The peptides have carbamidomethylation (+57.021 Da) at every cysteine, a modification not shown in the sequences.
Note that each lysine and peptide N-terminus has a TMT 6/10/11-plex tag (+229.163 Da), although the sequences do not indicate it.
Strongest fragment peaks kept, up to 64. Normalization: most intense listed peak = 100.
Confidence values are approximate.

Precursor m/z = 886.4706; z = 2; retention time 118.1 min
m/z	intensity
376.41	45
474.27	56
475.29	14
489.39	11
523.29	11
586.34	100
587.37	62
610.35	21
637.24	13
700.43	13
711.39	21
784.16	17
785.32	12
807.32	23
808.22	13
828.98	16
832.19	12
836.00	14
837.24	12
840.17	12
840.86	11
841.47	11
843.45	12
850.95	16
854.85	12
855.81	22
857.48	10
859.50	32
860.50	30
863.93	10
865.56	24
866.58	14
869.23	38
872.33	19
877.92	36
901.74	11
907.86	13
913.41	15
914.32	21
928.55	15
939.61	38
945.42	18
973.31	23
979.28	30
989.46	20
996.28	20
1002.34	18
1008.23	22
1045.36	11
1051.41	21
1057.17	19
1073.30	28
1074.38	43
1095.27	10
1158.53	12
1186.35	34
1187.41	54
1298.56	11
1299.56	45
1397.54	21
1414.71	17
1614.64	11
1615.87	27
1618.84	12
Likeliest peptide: EDYFECIPLK, 99%
Calculated monoisotopic mass: 1770.9268 Da; Error: -0.1 ppm; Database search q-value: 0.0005; Source protein: Calmin (Clmn, Q8C5W0); Taxon: Mus musculus; Precursor neutral mass: 1770.927 Da; Order not shown by the fragments: E1-D2
Annotation: y(1) = 376.41, b(2) = 474.27, b(2) M+1 = 475.29, y(2) = 489.39, y(3) = 586.34, b(3) = 637.24, b(4) = 784.16, y(5) = 859.50, b(5) = 913.41, b(6) = 1073.30, b(7) = 1186.35, y(8) = 1298.56

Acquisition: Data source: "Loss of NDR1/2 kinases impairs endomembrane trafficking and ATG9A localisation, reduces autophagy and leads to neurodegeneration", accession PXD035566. Organism(s): Mus musculus. Protein cleavage by trypsin. Spectra from Orbitrap Eclipse, fragmentation method CID. The fragment scans are low resolution (about ±0.5 m/z).